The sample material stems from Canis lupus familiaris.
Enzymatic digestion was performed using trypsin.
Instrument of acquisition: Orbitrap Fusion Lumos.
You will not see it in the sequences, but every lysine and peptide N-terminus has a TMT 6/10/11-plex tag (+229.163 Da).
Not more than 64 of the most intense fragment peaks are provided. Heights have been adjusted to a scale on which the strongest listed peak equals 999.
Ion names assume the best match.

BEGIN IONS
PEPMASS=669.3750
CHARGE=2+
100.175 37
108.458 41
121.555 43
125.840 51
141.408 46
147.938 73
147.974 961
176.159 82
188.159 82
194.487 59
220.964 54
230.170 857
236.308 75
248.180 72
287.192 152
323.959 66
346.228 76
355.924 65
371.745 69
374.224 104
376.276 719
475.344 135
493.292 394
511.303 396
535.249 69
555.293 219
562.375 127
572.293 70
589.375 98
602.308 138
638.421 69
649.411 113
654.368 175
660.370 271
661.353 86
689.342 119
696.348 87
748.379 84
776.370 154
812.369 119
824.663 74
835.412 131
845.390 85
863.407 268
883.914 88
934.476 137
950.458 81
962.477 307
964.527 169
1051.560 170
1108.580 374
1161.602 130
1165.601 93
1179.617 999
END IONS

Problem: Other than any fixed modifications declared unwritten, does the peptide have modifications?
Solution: No, nothing to report.

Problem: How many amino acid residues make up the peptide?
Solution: Its length is 11 residues.

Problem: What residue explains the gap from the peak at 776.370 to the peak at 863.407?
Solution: With a residue mass of 87.032, serine (S) matches the gap of 87.037.

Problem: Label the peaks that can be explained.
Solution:
y1 +K	376.276
y2 +V	475.344
y3 +S	562.375
y4 +S	649.411
y9	964.527
y10 +S	1051.560
b1 +G	287.192
b2 +S	374.224
b6	602.308
b7 +S	689.342
b8 +S	776.370
b9 +S	863.407
b10 +V	962.477
b9-H2O	845.390
a2	346.228
a8	748.379
a9	835.412
a10	934.476
precursor-H2O++	660.370
intact tag	230.170

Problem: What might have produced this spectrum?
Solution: GSGGGGSSSVK, confident, 99%

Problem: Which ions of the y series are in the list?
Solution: y1, y2, y3, y4, y9 and y10.